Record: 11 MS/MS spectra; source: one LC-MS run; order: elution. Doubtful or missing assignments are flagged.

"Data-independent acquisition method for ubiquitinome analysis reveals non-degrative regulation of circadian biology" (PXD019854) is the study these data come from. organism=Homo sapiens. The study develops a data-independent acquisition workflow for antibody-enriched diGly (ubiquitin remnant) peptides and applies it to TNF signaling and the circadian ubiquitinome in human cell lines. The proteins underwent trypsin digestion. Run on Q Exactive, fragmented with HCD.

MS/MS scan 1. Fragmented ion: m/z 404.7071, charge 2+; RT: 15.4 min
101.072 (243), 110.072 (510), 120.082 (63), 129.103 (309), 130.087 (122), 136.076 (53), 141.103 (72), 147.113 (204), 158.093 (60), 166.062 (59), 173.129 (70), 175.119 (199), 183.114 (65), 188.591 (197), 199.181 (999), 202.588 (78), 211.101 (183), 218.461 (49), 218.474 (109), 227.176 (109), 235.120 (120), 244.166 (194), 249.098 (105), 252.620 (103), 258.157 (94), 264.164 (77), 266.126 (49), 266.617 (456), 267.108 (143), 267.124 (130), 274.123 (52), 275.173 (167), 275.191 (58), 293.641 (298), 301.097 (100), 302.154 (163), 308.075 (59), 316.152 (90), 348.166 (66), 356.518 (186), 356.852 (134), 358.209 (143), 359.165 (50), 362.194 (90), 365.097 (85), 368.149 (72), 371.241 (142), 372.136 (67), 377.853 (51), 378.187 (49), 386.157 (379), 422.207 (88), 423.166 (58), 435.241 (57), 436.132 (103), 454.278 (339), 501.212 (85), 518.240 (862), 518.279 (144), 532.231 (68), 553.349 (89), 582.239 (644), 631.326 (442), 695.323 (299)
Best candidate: IIC(cam)M(ox)GAK 99%
Source protein: Gamma-glutamylcyclotransferase (GGCT, O75223)
Assigned peaks: y1 = 147.11, y3 = 275.17, y4 = 422.21, y5 = 582.24, y6 = 695.32, y6^2 = 348.17, b2 = 227.18, y1-H2O = 129.10, y1-NH3 = 130.09, y4-CH4SO = 358.21, y5-CH4SO = 518.24, y6-CH4SO = 631.33, a2 = 199.18, internal C(cam)M(ox)G = 365.10, internal C(cam)M(ox)GA = 436.13

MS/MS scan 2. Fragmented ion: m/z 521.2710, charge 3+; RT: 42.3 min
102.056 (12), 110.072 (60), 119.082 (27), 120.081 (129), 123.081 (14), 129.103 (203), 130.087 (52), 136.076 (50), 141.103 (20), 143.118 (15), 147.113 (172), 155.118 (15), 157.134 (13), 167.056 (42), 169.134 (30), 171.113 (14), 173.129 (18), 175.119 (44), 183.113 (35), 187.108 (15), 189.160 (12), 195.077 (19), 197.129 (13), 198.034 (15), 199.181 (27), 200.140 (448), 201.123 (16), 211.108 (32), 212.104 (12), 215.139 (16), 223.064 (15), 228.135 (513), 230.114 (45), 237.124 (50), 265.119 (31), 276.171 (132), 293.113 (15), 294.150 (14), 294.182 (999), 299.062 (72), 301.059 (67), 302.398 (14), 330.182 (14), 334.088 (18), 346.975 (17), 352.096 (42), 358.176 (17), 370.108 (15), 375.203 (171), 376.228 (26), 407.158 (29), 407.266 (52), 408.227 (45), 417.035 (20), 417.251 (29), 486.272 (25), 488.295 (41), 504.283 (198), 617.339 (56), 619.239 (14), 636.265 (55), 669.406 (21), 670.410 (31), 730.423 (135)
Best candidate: TQYENPVLEAK(gg)R 90%
Source protein: Membrane-associated guanylate kinase, WW and PDZ domain-containing protein 1 (MAGI1, Q96QZ7)
Assigned peaks: y1 = 175.12, y3 = 488.30, y4 = 617.34, y5 = 730.42, b2 = 230.11, b5 = 636.27, b2-H2O = 212.10, b5-NH3 = 619.24, imm. E = 102.06, imm. Y = 136.08

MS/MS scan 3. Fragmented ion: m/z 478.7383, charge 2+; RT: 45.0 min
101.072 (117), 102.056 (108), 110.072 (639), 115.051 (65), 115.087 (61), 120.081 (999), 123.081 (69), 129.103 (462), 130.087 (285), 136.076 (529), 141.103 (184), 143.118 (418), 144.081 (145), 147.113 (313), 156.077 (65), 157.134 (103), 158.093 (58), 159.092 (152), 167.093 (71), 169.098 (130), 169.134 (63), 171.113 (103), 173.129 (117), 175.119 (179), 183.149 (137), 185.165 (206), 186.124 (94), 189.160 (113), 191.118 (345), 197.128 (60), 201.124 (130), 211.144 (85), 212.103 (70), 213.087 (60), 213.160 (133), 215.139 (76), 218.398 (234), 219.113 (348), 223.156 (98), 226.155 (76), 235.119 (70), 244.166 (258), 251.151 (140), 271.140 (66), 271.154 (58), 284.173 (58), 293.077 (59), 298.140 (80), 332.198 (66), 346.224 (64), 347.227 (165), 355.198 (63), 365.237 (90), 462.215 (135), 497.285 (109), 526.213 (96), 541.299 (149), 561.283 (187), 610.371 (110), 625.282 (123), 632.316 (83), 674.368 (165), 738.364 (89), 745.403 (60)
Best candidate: FAIVM(ox)M(ox)GR 99%
Source protein: Ubiquitin carboxyl-terminal hydrolase 7 (USP7, Q93009)
Assigned peaks: y1 = 175.12, y4 = 526.21, y5 = 625.28, y6 = 738.36, b2 = 219.11, b3 = 332.20, y1-NH3 = 158.09, y4-CH4SO = 462.22, y5-CH4SO = 561.28, y6-CH4SO = 674.37, y7-CH4SO = 745.40, a2 = 191.12, imm. F = 120.08

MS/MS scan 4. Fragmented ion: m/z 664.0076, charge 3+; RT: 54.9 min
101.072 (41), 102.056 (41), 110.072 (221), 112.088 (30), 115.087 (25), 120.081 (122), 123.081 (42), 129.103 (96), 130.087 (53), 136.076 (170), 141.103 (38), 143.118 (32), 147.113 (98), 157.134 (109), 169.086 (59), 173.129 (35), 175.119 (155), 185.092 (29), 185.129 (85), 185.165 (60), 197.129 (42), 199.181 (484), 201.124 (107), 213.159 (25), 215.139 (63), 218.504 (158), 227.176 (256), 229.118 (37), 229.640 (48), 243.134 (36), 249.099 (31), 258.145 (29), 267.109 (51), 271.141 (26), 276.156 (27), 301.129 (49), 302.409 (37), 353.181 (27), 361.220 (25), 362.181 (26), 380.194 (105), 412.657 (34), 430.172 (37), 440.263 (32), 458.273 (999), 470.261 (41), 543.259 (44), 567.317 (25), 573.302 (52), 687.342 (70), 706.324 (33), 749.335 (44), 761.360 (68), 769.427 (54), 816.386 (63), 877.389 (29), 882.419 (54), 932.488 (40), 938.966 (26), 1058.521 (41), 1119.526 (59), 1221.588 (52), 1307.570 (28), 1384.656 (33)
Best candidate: ILLEHYYK(gg)ENDPSVR 99%
Source protein: Integrator complex subunit 4 (INTS4, Q96HW7)
Assigned peaks: y1 = 175.12, y3 = 361.22, y4 = 458.27, y4^2 = 229.64, y5 = 573.30, y6 = 687.34, y7 = 816.39, y8 = 1058.52, y9 = 1221.59, y10 = 1384.66, y11^2 = 761.36, y13^2 = 882.42, y14^2 = 938.97, b2 = 227.18, b6 = 769.43, b7 = 932.49, y4-H2O = 440.26, a2 = 199.18, internal PS = 185.09, internal LE-CO = 215.14, internal LE = 243.13, internal EH-H2O = 249.10, internal EH = 267.11, internal HY = 301.13, internal LEH-H2O = 362.18, internal LEH = 380.19, internal EHY = 430.17, internal LEHY = 543.26, imm. E = 102.06, imm. H = 110.07, imm. R-NH3 = 112.09, imm. Y = 136.08

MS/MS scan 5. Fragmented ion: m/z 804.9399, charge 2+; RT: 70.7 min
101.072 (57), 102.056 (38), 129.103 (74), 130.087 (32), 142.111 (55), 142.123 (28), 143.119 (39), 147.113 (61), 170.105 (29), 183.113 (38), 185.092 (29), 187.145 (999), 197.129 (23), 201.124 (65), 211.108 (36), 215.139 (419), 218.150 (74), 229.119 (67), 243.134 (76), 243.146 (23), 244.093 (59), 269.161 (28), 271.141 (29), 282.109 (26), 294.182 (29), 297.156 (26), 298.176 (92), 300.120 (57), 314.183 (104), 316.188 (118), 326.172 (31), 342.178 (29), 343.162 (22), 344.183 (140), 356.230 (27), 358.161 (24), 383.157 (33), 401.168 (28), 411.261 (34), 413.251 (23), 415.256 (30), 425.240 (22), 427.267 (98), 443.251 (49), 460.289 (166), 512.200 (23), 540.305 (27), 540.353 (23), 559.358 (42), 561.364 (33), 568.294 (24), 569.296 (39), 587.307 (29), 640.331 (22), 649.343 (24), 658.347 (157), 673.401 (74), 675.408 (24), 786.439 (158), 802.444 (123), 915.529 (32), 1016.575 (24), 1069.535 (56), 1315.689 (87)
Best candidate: LAK(gg)IGQGTFGEVFK 90%
Source protein: Cyclin-dependent kinase 9 (CDK9, P50750)
Assigned peaks: y1 = 147.11, y2 = 294.18, y10 = 1069.54, b3 = 427.27, b4 = 540.35, y1-H2O = 129.10, y1-NH3 = 130.09, imm. Q = 101.07, imm. E = 102.06

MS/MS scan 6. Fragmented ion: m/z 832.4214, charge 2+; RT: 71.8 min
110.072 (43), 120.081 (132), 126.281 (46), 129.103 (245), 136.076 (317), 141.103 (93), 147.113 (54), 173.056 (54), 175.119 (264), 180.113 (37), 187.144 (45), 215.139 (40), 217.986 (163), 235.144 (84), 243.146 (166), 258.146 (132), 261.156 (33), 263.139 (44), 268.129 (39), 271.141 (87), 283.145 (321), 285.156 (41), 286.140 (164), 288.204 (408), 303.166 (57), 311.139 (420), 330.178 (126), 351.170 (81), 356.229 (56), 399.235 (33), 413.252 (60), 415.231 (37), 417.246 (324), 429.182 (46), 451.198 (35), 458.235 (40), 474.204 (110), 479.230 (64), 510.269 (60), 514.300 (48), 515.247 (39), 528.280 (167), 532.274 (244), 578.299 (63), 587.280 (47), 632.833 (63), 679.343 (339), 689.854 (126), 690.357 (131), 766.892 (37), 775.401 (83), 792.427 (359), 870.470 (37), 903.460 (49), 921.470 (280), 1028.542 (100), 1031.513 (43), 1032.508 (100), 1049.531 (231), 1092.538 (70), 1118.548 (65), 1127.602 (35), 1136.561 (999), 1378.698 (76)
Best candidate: DGLK(gg)SQELFDEIR 99%
Source protein: Glucocorticoid receptor (NR3C1, P04150)
Assigned peaks: y1 = 175.12, y2 = 288.20, y3 = 417.25, y4 = 532.27, y5 = 679.34, y6 = 792.43, y7 = 921.47, y8 = 1049.53, y9 = 1136.56, y10 = 1378.70, y10^2 = 689.85, b2 = 173.06, b3 = 286.14, b4 = 528.28, y3-H2O = 399.24, y4-NH3 = 515.25, y6-NH3 = 775.40, y7-H2O = 903.46, y8-H2O = 1031.51, y8-NH3 = 1032.51, y9-H2O = 1118.55, b3-H2O = 268.13, b4-H2O = 510.27, a3 = 258.15, internal K(gg)S = 330.18, internal LK(gg) = 356.23, internal GLK(gg) = 413.25, internal K(gg)SQ = 458.24, internal K(gg)SQE = 587.28, imm. F = 120.08, y10^2 iso1 = 690.36
Apparently also in the isolation window: YFYVSAEQVVQGM(ox)K [z=2] - y1 = 147.11, b2 = 311.14, y3 = 351.17, b3 = 474.20, y4 = 479.23, y5 = 578.30, y10 = 1092.54

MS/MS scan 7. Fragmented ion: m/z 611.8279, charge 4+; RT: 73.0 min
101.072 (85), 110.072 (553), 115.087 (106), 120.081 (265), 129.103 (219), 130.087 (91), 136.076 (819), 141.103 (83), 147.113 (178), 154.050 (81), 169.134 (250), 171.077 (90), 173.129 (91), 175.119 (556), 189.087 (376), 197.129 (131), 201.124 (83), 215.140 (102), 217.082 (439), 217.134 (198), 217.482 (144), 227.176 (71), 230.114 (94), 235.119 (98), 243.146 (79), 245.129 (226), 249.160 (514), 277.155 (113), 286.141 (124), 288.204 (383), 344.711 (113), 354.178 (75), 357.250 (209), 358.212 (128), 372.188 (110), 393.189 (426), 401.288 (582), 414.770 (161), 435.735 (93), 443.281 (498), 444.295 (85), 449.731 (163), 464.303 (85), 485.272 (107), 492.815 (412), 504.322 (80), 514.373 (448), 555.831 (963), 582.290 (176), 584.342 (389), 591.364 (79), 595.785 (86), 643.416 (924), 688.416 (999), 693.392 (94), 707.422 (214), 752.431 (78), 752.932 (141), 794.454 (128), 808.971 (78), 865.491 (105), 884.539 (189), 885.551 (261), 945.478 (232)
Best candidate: HPQAHVDIYEK(gg)QPVPFGLVR 99%
Source protein: NADPH:adrenodoxin oxidoreductase, mitochondrial (FDXR, P22570)
Assigned peaks: y1 = 175.12, y4 = 444.30, y5 = 591.36, y6 = 688.42, y6^2 = 344.71, y8 = 884.54, b2 = 235.12, b5^2 = 286.14, b7^2 = 393.19, b8^2 = 449.73, b10^2 = 595.79, imm. Q = 101.07, imm. H = 110.07, imm. F = 120.08, imm. Y = 136.08

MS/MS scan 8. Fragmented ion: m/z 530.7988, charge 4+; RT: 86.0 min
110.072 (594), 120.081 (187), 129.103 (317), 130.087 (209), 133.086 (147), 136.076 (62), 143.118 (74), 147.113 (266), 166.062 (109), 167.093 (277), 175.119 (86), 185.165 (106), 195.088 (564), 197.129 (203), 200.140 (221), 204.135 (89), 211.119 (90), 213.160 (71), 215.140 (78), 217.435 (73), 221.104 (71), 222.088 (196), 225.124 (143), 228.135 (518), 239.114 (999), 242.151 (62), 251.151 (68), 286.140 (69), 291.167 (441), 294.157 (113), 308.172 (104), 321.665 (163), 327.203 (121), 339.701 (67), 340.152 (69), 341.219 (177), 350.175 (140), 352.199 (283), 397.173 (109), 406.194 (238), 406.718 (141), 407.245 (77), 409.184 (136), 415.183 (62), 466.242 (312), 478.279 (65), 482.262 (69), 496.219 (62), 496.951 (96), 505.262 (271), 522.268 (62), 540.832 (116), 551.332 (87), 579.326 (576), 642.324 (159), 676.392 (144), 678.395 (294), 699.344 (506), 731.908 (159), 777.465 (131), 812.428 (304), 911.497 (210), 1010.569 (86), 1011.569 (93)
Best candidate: ELDGIIQDGVHNITK(gg)LIK 60% / anything else 40%
Assigned peaks: y1 = 147.11, y8^2 = 540.83, y11^2 = 676.39, b4 = 415.18, y1-H2O = 129.10, y1-NH3 = 130.09, y12-NH3^2 = 731.91, b2-H2O = 225.12, b3-H2O = 340.15, b4-H2O = 397.17, a2 = 215.14, imm. H = 110.07

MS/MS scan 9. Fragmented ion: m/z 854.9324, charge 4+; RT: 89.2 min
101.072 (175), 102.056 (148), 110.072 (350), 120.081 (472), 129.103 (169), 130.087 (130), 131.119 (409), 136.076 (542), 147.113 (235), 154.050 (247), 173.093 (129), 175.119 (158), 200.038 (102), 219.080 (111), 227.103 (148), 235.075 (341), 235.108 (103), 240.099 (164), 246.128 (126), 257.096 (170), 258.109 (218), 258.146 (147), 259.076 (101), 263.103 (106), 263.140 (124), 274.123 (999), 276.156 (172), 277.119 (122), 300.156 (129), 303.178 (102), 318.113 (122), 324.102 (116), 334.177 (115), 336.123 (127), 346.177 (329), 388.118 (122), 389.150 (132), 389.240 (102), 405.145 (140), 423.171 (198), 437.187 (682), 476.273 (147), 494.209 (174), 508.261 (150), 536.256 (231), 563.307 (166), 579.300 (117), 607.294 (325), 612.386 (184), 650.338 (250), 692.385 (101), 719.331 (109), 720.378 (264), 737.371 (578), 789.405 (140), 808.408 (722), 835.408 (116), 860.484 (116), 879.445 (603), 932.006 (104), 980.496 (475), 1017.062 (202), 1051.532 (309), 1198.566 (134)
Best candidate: K(gg)LDLDNSGSLSVEEFM(ox)SLPELQQNPLVQR 55% / anything else 45%
Assigned peaks: y1 = 175.12, y2 = 303.18, y5 = 612.39, y26^4 = 737.37, b10^2 = 579.30, imm. Q = 101.07, imm. E = 102.06, imm. F = 120.08

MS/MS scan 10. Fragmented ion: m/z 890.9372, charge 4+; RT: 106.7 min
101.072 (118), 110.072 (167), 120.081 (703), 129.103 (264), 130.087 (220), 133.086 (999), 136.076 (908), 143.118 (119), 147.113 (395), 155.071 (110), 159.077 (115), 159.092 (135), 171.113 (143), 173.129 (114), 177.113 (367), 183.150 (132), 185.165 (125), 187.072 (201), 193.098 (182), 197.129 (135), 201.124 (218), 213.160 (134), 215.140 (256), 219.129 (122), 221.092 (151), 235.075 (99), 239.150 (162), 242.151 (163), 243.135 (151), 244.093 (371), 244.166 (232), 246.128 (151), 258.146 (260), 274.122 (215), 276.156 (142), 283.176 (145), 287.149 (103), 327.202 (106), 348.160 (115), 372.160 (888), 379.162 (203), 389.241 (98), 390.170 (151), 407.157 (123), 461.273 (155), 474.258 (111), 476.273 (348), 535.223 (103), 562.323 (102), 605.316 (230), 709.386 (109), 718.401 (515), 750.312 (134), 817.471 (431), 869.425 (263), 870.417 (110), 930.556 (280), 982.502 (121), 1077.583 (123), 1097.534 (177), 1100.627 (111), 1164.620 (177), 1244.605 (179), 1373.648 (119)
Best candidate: ELM(ox)YSGALLFFSHGQQNSAADLSM(ox)LVLESLEK 90%
Source protein: Golgi to ER traffic protein 4 homolog (GET4, Q7L5D6)
Assigned peaks: y1 = 147.11, y2 = 276.16, y3 = 389.24, y4 = 476.27, y5 = 605.32, y6 = 718.40, y7 = 817.47, y8 = 930.56, y9 = 1077.58, y10 = 1164.62, b2 = 243.14, b3 = 390.17, y1-H2O = 129.10, y1-NH3 = 130.09, y2-H2O = 258.15, y10-CH4SO = 1100.63, b3-H2O = 372.16, b4-H2O = 535.22, b7-H2O = 750.31, a2 = 215.14, internal SA = 159.08, internal LS-CO = 173.13, internal LV-CO = 185.17, internal AD = 187.07, internal LS = 201.12, internal LV = 213.16, internal SM(ox) = 235.08, internal GAL = 242.15, internal LSM(ox) = 348.16, internal YSGA = 379.16, imm. Q = 101.07, imm. H = 110.07, imm. F = 120.08, imm. Y = 136.08

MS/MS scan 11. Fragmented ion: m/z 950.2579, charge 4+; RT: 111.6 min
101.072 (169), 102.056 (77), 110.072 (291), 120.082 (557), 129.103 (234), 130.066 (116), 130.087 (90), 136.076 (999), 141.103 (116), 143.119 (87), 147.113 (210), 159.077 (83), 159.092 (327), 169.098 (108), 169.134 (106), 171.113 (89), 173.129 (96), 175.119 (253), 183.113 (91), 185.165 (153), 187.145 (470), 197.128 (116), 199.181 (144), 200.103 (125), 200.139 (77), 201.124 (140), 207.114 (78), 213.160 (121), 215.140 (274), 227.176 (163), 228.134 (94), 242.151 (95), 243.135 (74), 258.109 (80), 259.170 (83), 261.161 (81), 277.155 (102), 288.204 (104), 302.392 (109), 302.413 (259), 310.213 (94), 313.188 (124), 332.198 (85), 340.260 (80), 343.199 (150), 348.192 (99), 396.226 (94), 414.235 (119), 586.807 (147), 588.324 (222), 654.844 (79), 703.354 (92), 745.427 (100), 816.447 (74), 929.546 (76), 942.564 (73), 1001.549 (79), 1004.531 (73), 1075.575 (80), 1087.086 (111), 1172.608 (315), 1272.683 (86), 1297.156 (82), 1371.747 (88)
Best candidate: TIQAIAFLAYLYQEGNNGPHLIVVPASTIDNWLR 90%
Source protein: SWI/SNF-related matrix-associated actin-dependent regulator of chromatin subfamily A containing DEAD/H box 1 (SMARCAD1, Q9H4L7)
Assigned peaks: y1 = 175.12, y2 = 288.20, y4 = 588.32, y5 = 703.35, y10 = 1172.61, y10^2 = 586.81, y18^2 = 1001.55, y20^2 = 1087.09, y23^2 = 1297.16, b2 = 215.14, b3 = 343.20, b4 = 414.24, b7 = 745.43, b9 = 929.55, b2-H2O = 197.13, b4-H2O = 396.23, b10-NH3 = 1075.58, a2 = 187.15, internal PA-CO = 141.10, internal AS = 159.08, internal PA = 169.10, internal IV-CO = 185.17, internal LI-CO = 199.18, internal QA = 200.10, internal IV = 213.16, internal LI = 227.18, internal IQ = 242.15, internal QE = 258.11, internal FL = 261.16, internal YL = 277.16, internal IQA = 313.19, internal IAF = 332.20, internal LAY = 348.19, imm. Q = 101.07, imm. E = 102.06, imm. H = 110.07, imm. F = 120.08, imm. Y = 136.08, imm. W = 159.09